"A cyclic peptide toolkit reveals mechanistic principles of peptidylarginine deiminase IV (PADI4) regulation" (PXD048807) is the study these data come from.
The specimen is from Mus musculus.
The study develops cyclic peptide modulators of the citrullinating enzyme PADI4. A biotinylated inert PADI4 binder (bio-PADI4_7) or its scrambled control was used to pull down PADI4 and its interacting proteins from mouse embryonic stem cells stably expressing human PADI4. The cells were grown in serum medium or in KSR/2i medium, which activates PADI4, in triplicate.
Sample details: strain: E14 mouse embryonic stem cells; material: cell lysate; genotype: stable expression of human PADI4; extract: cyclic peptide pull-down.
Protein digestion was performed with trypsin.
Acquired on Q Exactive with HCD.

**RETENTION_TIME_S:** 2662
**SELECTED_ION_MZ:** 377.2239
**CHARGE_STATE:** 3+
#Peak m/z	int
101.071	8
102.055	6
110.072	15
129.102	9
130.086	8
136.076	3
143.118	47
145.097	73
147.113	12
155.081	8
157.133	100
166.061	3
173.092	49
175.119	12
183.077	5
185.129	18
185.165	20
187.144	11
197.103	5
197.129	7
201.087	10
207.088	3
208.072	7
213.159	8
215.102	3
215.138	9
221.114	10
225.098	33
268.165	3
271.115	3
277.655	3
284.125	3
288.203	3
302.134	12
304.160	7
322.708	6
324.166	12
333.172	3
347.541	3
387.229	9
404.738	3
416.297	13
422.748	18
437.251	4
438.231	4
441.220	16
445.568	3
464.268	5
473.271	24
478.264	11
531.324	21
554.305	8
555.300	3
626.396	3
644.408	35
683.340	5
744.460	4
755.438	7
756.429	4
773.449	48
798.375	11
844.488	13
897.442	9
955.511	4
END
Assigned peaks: y1+ +K = 147.11, y3+ +RL = 416.30, y4+ +D = 531.32, y5+ +I = 644.41, y5++ = 322.71, y6+ +E = 773.45, y6++ = 387.23, y7+ +A = 844.49, y7++ = 422.75, y8++ +T = 473.27, b2+ +AL = 185.13, y1-H2O+ = 129.10, y1-NH3+ = 130.09, y5-H2O+ = 626.40, y6-H2O+ = 755.44, y6-NH3+ = 756.43, y8-H2O++ = 464.27, b3-H2O+ = 268.17, a2+ = 157.13, internal-TA-CO = 145.10, internal-TA-H2O = 155.08, internal-TA = 173.09, internal-AE-H2O = 183.08, internal-LT-CO = 187.14, internal-LT-H2O = 197.13, internal-AE = 201.09, internal-LT = 215.14, internal-TAE-H2O = 284.13, internal-TAE = 302.13, immonium E = 102.06
Proposed peptide: ALTAEIDRLK - 99%
Mods: none | Formula: C49H88N14O16 | Error: -0.4 ppm | Explained intensity: 65% | Bonds covered: 7 of 9 | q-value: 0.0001 | Protein: Arginine--tRNA ligase, cytoplasmic (Rars1, Q9D0I9) | Protein positions: 21-30 | Taxon: Mus musculus | Neutral mass: 1128.650 Da | Residues whose order the peaks leave open: A1-L2, R8-L9
Probable co-eluting peptide: GISHVIVDEIHER [z=4] - y1+ = 175.12, y2+ = 304.16, y3+ = 441.22, y4+ = 554.31, y6+ = 798.38, y7+ = 897.44